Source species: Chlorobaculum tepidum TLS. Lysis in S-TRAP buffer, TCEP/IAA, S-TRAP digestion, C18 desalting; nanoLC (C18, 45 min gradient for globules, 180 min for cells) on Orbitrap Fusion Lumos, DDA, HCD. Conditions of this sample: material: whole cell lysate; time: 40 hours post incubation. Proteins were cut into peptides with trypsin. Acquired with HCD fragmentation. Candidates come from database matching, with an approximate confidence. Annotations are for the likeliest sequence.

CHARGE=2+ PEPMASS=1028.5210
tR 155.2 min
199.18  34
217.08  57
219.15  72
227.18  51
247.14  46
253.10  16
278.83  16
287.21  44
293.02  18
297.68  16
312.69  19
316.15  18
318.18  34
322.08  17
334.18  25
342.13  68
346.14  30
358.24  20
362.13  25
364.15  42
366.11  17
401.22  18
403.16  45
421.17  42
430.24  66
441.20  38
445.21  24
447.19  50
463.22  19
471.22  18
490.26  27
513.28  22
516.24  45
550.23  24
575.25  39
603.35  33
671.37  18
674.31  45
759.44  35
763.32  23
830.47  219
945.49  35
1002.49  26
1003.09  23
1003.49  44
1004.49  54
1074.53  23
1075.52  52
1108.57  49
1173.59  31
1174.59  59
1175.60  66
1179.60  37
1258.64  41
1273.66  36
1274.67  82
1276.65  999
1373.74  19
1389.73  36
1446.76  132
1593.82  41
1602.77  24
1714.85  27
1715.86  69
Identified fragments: int(SE) (217.08); a2 (219.15); b2 (247.14); int(VSE) (316.15); int(FGI) (318.18); b3 (334.18); int(SEF-H2O) (346.14); int(SEF) (364.15); int(SEFG) (421.17); b4-H2O (445.21); int(PAYD) (447.19); b4 (463.22); y4 (490.26); int(PAYDAG) (575.25); y5 (603.35); y7 (759.44); y8 (830.47); y9 (945.49); y10 (1108.57); y11 (1179.60); y12-H2O (1258.64); y12 (1276.65); y13 (1389.73); y14 (1446.76); y15 (1593.82)
Candidates:
1) FVSEFGIPAYDAGVITVDR (99%)
Mods: none | Formula: C95H142N22O29 | Calculated monoisotopic mass: 2055.0313 Da | Precursor error: -1.9 ppm | Matched intensity: 62% | Cleavages seen: 13 of 18 | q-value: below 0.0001 | Source protein: Aspartyl/glutamyl-tRNA(Asn/Gln) amidotransferase subunit B (gatB, Q8KAE8) | Residues: 304-322 | Protein's organism: Chlorobaculum tepidum | Neutral mass: 2055.027 Da | Order taken from the database: F1-V2, G13-V14, T16-R19